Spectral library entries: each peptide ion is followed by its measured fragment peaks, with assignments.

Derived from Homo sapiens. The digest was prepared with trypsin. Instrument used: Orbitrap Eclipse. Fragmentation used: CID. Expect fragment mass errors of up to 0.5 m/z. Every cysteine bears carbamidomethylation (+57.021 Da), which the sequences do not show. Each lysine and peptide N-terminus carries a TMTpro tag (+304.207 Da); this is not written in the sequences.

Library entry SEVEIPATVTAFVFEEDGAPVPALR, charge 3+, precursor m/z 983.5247
456.33 54 y4
457.28 13 y4 13C
607.04 4
649.17 6
652.42 97 y6
653.42 37 y6 13C
654.39 5
692.79 10
693.46 8
701.99 4
723.41 14 y7
724.38 6 y7 13C
748.27 3
749.36 7 b4
775.59 16 b12 2+
780.49 12 y8
781.45 4 y8 13C
824.92 16 b13 2+
825.53 13
845.31 4
861.54 5
862.46 81 b5
863.46 30 b5 13C
864.49 5
895.37 11 y9
896.43 4 y9 13C
898.65 11 b14 2+
963.59 3
1024.51 5 y10
1030.52 4 b7
1067.43 5
1113.71 28 b18 2+
1114.57 8
1131.55 5 b8
1140.21 12 b19-H2O 2+
1141.08 5
1149.27 100 b19 2+
1150.16 27
1153.52 4 y11
1230.59 14 b9
1231.56 8 b9 13C
1238.32 9 b21-H2O 2+
1247.32 24 b21 2+
1248.12 10
1300.57 5 y12
1307.50 6
1308.45 4
1331.68 6 b10
1364.52 9
1365.61 4
1402.70 10 b11
1403.70 8 b11 13C
1417.55 4
1435.61 19
1436.62 14
1437.56 4
1549.73 9 b12
1550.77 7 b12 13C
1631.70 10
1632.72 8
1633.69 4
1648.81 14 b13
1649.84 12 b13 13C
1650.83 5
Certainty: confident

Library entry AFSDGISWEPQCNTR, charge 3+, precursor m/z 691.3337
388.18 31 y6 2+
388.82 10
403.16 10
448.23 13 b6 2+
451.33 9
452.45 6
465.20 6
480.33 6
482.95 7
491.66 14 b7 2+
492.40 6
499.36 7
508.35 6
523.39 6 b2
545.84 22 y8 2+
550.28 12 y4
575.95 63 b8-H2O 2+
577.06 13
578.33 45
580.40 6 y9-H2O 2+
584.70 7 b8 2+
585.46 5
589.42 34 y9 2+
590.52 12
633.71 6
637.57 7
638.54 6
640.46 12 b9-H2O 2+
642.68 5
647.39 9
648.47 5
649.51 80 b9 2+
650.41 9
651.43 7
659.20 7
663.41 35
665.56 6
670.59 8
673.37 17
674.15 11
676.30 6
679.64 11
682.52 9
775.37 100 y6
776.35 39 y6 13C
777.37 9
782.38 11 b5
783.33 6 b5 13C
895.48 43 b6
896.49 17 b6 13C
903.75 8
904.38 35 y7
905.39 14 y7 13C
949.54 9 b14 2+
964.49 15 b7-H2O
965.50 6 b7-H2O 13C
982.47 19 b7
983.47 8 b7 13C
1090.43 8 y8
1091.45 5 y8 13C
1168.61 7 b8
1177.53 7 y9
1297.61 17 b9
1298.60 11 b9 13C
Certainty: confident

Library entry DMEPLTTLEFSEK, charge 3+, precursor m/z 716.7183
323.04 10
388.28 6
451.34 78 y1
452.32 13 y1 13C
522.35 19
528.92 13 y6 2+
537.65 18
538.32 10
548.29 7
562.37 6 y2-H2O
580.35 35 y2
581.34 12 y2 13C
594.48 54 b8-H2O 2+
595.39 8
603.24 18 b8 2+
604.13 28
607.99 11
637.05 9
639.55 17
649.50 9
651.17 17
652.20 15
655.39 6
658.87 9 b9-H2O 2+
660.18 8
660.92 6
667.67 100 b9 2+
668.47 46
669.46 8
676.41 8
677.81 7
680.40 15 b3
681.30 7 b3 13C
689.61 8
698.55 9
699.29 23
700.36 7
701.58 14
702.44 10
705.01 11
708.10 10
741.54 87 b10 2+
742.38 13
759.41 7 b4-H2O
776.21 20
785.19 49 b11 2+
786.08 12
794.57 23
796.55 11
814.38 21 y4
815.49 11 y4 13C
816.49 9
829.89 12
830.58 12
840.65 39 b12-H2O 2+
849.59 6 b12 2+
890.47 7 b5
911.57 15
943.53 16 y5
944.64 8 y5 13C
959.64 10
991.51 8 b6
992.45 6 b6 13C
1205.64 6 b8
Certainty: confident